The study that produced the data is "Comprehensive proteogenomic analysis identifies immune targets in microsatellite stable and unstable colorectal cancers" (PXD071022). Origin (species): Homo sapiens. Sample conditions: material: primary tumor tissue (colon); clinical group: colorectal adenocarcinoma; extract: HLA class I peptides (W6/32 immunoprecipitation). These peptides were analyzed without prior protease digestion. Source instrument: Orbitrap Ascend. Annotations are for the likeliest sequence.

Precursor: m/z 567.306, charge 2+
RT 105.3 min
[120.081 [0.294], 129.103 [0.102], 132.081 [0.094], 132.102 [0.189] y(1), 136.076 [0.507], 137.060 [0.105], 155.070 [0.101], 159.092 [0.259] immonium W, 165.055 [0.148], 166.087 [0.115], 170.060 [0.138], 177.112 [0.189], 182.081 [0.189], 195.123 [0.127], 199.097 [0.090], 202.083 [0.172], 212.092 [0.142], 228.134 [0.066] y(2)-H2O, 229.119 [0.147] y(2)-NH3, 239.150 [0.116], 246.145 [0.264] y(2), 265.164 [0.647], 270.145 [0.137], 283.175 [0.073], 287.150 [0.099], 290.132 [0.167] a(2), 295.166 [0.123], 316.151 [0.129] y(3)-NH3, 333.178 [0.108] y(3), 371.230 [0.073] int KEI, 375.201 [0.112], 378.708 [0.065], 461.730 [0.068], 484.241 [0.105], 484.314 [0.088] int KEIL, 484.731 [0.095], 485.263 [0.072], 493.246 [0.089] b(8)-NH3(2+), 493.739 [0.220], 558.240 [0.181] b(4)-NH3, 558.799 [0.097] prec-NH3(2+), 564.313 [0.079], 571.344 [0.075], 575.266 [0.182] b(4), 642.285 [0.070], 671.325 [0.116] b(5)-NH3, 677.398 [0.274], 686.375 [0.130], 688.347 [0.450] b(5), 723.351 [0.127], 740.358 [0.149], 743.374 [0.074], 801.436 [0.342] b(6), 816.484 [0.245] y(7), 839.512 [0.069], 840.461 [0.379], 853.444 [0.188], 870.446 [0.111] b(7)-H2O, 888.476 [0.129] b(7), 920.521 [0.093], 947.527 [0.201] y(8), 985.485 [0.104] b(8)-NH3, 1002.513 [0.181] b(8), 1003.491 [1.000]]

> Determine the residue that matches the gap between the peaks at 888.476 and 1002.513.
The residue matching the gap of 114.037 is asparagine (N), residue mass 114.043.

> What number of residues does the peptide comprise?
9 residues long.

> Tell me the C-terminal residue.
Leucine or isoleucine [L/I].

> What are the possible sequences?
1. WMKEILSNL (confidence 99%)